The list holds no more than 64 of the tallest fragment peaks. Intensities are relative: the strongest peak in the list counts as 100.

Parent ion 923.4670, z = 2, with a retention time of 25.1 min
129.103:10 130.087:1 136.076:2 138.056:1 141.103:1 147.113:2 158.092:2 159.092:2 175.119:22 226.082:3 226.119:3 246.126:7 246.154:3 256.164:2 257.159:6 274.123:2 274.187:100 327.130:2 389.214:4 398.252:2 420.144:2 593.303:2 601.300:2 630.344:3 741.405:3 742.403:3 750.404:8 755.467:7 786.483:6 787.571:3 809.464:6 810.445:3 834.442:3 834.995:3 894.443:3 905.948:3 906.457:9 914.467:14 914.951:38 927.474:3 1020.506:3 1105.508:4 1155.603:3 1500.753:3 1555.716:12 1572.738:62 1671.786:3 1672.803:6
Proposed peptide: RGALQGSAWQVSSEDVR
Estimated confidence: strong
Modifications: none
Chemical formula: C77H124N26O27
Calculated monoisotopic mass: 1844.9129 Da
Mass error: +3.5 ppm
Intensity explained: 72%
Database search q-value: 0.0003
From protein: Ribosomal biogenesis protein LAS1L (LAS1L, Q9Y4W2)
Location: 630-646
Assignments:
129.103:10(unassigned) 130.087:1(unassigned) 136.076:2(unassigned) 138.056:1(unassigned) 141.103:1(unassigned) 147.113:2(unassigned) 158.092:2(y1-NH3) 159.092:2(immonium W) 175.119:22(y1) 226.082:3(unassigned) 226.119:3(unassigned) 246.126:7(unassigned) 246.154:3(unassigned) 256.164:2(unassigned) 257.159:6(y2-NH3) 274.123:2(unassigned) 274.187:100(y2) 327.130:2(unassigned) 389.214:4(y3) 398.252:2(b4) 420.144:2(unassigned) 593.303:2(unassigned) 601.300:2(unassigned) 630.344:3(unassigned) 741.405:3(b8) 742.403:3(unassigned) 750.404:8(unassigned) 755.467:7(unassigned) 786.483:6(unassigned) 787.571:3(unassigned) 809.464:6(unassigned) 810.445:3(unassigned) 834.442:3(unassigned) 834.995:3(unassigned) 894.443:3(unassigned) 905.948:3(unassigned) 906.457:9(unassigned) 914.467:14(precursor-H2O++) 914.951:38(precursor-NH3++) 927.474:3(b9) 1020.506:3(unassigned) 1105.508:4(y9) 1155.603:3(unassigned) 1500.753:3(unassigned) 1555.716:12(b15-NH3) 1572.738:62(b15) 1671.786:3(b16) 1672.803:6(y16-NH3)

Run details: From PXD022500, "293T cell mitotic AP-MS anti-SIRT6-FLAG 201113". Sample origin: Homo sapiens. The sample: strain: HEK293T; material: cells; treatment: paclitaxel (mitotic arrest); time: mitosis; medium: DMEM with 10% fetal bovine serum; extract: anti-FLAG immunoprecipitation, in-gel digest. The protein sample was treated with trypsin for digestion. Spectra from Q Exactive HF, fragmentation method HCD.